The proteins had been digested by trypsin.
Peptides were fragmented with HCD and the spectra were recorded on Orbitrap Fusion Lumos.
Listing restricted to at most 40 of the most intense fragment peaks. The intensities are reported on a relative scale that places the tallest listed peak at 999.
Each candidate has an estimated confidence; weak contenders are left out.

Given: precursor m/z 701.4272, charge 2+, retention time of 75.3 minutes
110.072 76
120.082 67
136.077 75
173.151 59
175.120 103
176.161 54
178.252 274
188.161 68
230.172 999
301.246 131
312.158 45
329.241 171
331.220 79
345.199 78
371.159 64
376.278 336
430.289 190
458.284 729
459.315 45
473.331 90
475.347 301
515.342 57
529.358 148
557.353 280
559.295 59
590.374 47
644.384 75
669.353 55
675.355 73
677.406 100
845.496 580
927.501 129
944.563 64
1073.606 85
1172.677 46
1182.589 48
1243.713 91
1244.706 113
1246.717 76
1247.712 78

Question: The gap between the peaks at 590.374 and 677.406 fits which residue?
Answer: The residue matching the gap of 87.032 is serine (S), residue mass 87.032.

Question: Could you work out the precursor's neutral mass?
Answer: Mass (neutral) 1400.840 Da, computed as (m/z − 1.00728) × 2.

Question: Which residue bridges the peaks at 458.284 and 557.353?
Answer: A residue mass of 99.068, that of valine (V), matches the observed gap of 99.069.

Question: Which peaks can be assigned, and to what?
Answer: 376.278 y1, 475.347 y2, 590.374 y3, 677.406 y4, 845.496 y6, 944.563 y7, 1073.606 y8, 329.241 b1, 458.284 b2, 557.353 b3, 927.501 b7, 301.246 a1, 430.289 a2, 529.358 a3, 371.159 PASN(+0.98) internal, 230.172 cleaved tag

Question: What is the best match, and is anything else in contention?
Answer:
1. (+229.16)-VEVPASN(+0.98)VK(+229.16) (prob. 0.99)